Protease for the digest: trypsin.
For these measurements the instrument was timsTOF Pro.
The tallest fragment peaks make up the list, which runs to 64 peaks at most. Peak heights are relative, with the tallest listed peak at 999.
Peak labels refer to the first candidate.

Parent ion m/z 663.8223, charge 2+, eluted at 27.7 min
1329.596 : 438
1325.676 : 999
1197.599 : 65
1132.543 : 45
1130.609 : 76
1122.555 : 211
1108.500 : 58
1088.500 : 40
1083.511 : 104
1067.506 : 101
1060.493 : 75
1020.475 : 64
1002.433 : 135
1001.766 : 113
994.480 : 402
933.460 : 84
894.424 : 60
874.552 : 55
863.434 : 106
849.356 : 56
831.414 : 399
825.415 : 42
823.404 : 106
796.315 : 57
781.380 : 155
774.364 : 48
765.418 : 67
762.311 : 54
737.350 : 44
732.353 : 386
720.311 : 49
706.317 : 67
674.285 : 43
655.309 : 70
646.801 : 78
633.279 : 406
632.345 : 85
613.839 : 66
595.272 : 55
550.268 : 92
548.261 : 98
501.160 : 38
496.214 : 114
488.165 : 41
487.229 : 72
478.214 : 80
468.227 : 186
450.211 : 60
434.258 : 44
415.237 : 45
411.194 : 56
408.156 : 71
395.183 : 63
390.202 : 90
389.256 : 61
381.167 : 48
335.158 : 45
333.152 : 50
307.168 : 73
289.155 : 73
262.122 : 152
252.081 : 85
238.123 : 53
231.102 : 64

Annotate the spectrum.
b3 262.122, b4 333.152, y3 390.202, b5-H2O 478.214, b5 496.214, y5 633.279, parent-NH3++ 655.309, y6 732.353, y7 831.414, y8 994.480, y10 1122.555

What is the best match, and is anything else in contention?
GFGAYVVNEDQK
How sure: 0.99